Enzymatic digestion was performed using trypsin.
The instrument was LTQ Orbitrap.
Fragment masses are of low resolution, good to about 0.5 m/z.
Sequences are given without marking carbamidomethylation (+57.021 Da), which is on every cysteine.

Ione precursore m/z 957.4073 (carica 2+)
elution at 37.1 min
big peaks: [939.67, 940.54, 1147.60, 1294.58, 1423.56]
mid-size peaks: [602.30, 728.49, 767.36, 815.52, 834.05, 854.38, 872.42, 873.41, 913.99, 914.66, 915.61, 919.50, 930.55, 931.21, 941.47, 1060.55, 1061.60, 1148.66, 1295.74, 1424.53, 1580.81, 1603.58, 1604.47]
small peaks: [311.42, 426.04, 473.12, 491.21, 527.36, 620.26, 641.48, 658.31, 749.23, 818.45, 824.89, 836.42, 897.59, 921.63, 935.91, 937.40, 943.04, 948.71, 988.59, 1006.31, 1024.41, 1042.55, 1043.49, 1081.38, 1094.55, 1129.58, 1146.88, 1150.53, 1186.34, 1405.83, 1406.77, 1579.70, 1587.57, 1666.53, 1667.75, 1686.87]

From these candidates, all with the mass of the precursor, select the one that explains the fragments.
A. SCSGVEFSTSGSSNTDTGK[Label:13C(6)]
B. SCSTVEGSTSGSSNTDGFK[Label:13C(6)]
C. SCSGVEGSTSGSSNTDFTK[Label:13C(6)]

A (SCSGVEFSTSGSSNTDTGK[Label:13C(6)]).

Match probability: 0.99
Interpreted peaks: {"y_3": 311.42, "b_5-18": 473.12, "b_5": 491.21, "y_5": 527.36, "b_6-18": 602.30, "b_6": 620.26, "y_6": 641.48, "y_7": 728.49, "b_7-18": 749.23, "b_7": 767.36, "y_8": 815.52, "y_17-18^2": 824.89, "y_17^2": 834.05, "b_8-18": 836.42, "b_8": 854.38, "y_9": 872.42, "y_9 isotope": 873.41, "y_18^2": 913.99, "b_9-18": 937.40, "prec-18^2": 948.71, "b_10-18": 1024.41, "y_11-17": 1043.49, "y_11": 1060.55, "y_11 isotope": 1061.60, "b_11-18": 1081.38, "y_12-18": 1129.58, "y_12": 1147.60, "y_12 isotope": 1148.66, "y_13": 1294.58, "y_13 isotope": 1295.74, "y_14-17": 1406.77, "y_14": 1423.56, "y_14 isotope": 1424.53, "y_16": 1579.70, "b_16": 1603.58, "b_16 isotope": 1604.47}